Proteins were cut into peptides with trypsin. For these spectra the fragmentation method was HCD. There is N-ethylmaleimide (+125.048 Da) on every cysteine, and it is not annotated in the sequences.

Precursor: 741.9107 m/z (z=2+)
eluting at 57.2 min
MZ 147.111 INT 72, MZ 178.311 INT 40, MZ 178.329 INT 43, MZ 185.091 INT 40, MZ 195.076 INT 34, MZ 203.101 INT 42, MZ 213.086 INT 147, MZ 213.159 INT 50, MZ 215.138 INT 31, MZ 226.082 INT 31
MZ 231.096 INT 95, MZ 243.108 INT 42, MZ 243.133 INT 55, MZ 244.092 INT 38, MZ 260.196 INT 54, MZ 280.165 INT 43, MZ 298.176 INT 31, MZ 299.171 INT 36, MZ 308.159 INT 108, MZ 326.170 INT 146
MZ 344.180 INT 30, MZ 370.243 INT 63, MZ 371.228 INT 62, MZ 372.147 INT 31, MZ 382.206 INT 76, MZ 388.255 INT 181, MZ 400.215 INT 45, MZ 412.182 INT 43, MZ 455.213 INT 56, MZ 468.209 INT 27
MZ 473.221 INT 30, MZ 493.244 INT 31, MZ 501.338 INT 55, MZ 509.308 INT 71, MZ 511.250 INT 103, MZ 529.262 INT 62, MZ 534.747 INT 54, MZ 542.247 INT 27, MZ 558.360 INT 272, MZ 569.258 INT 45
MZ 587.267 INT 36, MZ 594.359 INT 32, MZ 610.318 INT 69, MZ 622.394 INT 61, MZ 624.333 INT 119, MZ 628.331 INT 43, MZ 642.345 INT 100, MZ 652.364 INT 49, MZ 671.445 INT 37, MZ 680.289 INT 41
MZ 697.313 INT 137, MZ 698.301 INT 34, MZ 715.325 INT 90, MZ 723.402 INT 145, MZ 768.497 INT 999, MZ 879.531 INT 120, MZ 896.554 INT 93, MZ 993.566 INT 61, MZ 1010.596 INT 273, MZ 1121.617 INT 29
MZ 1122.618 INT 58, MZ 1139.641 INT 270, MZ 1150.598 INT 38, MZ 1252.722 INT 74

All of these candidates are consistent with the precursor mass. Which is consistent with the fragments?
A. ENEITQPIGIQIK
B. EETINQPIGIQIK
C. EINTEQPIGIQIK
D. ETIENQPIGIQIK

ETIENQPIGIQIK, choice D.

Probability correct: 99%
Fragment matches:
- 768.497: y7
- 1010.596: y9
- 558.360: y5
- 1139.641: y10
- 388.255: y3
- 213.086: b2-H2O
- 326.170: b3-H2O
- 697.313: b6-H2O
- 879.531: y8-NH3
- 231.096: b2
- 896.554: y8
- 715.325: b6
- 1252.722: y11
- 147.111: y1
- 509.308: internal PIGIQ
- 370.243: y3-H2O
- 371.228: y3-NH3
- 993.566: y9-NH3
- 622.394: internal PIGIQI
- 1122.618: y10-NH3
- 455.213: b4-H2O
- 243.133: internal IE
- 501.338: y4
- 260.196: y2
- 569.258: b5-H2O
- 243.108: internal NQ
- 203.101: a2
- 244.092: internal EN
- 671.445: y6
- 587.267: b5
- 299.171: internal GIQ
- 698.301: b6-NH3
- 372.147: internal ENQ
- 226.082: internal EN-H2O
- 215.138: internal TI
- 344.180: b3
- 473.221: b4